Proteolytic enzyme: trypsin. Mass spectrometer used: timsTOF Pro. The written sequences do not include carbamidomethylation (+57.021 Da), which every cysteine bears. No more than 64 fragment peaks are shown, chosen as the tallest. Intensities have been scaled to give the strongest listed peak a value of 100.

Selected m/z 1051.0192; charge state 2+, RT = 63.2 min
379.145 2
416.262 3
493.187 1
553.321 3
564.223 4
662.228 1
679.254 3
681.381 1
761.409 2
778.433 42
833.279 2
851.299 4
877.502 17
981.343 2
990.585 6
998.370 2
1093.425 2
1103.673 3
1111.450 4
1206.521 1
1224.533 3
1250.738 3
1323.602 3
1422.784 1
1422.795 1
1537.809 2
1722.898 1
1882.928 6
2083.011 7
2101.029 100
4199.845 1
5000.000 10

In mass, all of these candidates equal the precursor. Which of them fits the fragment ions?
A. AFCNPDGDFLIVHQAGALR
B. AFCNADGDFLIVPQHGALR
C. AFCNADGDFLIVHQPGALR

Result: B, AFCNADGDFLIVPQHGALR. Matched b and y ions by option: 5 for A, 21 for B and 19 for C.

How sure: 99%
Labelled peaks: 2101.029 -> precursor; 778.433 -> y7; 877.502 -> y8; 990.585 -> y9; 1882.928 -> y17; 1111.450 -> b10; 564.223 -> b5; 851.299 -> b8; 1224.533 -> b11; 679.254 -> b6; 416.262 -> y4; 553.321 -> y5; 1250.738 -> y11; 1103.673 -> y10; 1323.602 -> b12; 998.370 -> b9; 761.409 -> y7-17; 981.343 -> b9-17; 1537.809 -> y14; 379.145 -> b3; 1422.784 -> y13; 1722.898 -> y16; 681.381 -> y6; 493.187 -> b4; 662.228 -> b6-17; 1206.521 -> b11-18